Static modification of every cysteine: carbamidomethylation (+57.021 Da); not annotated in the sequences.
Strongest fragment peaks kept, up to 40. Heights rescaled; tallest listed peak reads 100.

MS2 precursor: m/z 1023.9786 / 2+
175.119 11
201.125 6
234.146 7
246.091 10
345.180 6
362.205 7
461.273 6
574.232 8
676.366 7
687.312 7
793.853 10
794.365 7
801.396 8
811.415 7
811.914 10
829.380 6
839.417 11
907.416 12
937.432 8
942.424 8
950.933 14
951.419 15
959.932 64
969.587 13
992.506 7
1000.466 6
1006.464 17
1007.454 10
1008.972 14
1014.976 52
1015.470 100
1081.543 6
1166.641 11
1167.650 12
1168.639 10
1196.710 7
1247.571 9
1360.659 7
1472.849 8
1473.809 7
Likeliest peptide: NMAEQIIQEIYSQVQSK with a calcium ion in place of two protons (+37.947 Da) (unlocalised)
Confidence in the match: 90%
Protein match: Transketolase (Tkt, P40142); Location: 265-281; Taxon: Mus musculus; Neutral mass: 2045.943 Da
Ions assigned: 234.15 is y2, 246.09 is b2, 345.18 is y3-NH3, 362.21 is y3, 461.27 is y4, 574.23 is b5, 676.37 is y6, 687.31 is b6, 801.40 is y13++, 839.42 is y7, 1014.98 is prec-H2O++, 1015.47 is prec-NH3++, 1247.57 is y10, 1360.66 is y11

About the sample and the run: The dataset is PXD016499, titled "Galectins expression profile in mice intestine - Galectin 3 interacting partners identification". Derived from Mus musculus. Recorded for this sample: strain: C57BL/6; material: jejunum enterocytes. Protease used: trypsin. Fragmentation: HCD.